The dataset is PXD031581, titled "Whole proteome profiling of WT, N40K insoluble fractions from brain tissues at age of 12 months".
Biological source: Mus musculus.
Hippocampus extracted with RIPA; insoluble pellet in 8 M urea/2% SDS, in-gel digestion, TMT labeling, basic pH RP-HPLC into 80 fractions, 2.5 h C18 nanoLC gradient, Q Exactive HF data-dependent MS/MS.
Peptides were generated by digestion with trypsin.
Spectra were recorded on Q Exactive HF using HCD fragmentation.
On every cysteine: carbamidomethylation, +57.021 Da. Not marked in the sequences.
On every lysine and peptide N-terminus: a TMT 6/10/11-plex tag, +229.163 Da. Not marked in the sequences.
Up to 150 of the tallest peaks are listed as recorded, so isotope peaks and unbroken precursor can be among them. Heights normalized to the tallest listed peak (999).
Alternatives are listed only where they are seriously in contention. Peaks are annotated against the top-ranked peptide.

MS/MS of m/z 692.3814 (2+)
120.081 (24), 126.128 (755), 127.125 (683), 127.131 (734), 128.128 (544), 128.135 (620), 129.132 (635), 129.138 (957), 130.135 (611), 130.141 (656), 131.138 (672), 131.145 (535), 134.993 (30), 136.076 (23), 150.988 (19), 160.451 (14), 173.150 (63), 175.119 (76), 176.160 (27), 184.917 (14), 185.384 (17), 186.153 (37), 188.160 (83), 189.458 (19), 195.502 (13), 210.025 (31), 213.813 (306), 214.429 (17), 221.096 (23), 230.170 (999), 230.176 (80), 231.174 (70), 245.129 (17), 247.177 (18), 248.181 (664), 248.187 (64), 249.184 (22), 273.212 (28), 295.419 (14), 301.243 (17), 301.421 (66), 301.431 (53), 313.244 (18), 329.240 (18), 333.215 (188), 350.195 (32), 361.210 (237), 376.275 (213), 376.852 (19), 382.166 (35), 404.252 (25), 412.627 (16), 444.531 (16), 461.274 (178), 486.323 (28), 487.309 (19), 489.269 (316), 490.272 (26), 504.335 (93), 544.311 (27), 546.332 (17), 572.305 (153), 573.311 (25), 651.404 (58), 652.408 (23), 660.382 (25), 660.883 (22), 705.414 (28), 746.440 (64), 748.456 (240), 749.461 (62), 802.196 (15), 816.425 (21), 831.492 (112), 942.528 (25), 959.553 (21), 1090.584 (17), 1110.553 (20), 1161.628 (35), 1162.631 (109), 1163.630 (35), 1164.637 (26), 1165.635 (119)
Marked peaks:
376.275: y1
504.335: y2
651.404: y3
748.456: y4
361.210: b1
489.269: b2
486.323: y2-H2O
487.309: y2-NH3
831.492: y5-CH4SO
959.553: y6-CH4SO
572.305: b3-CH4SO
816.425: b5-CH4SO
333.215: a1
461.274: a2
660.382: p-CH4SO^2+
120.081: Imm-F
230.170: intact tag
126.128: tag reporter
127.125: tag reporter
127.131: tag reporter
128.128: tag reporter
128.135: tag reporter
129.132: tag reporter
129.138: tag reporter
130.135: tag reporter
130.141: tag reporter
131.138: tag reporter
131.145: tag reporter
231.174: intact tag isotope
490.272: b2 isotope
573.311: b3-CH4SO isotope
652.408: y3 isotope
660.883: p-CH4SO^2+ isotope
749.461: y4 isotope
Candidate: MQM(ox)PFQK, 99%
Modifications: oxidation on M3; Theoretical neutral mass: 1382.7456 Da; Precursor mass error: +1.9 ppm; Bond coverage: 6 of 6; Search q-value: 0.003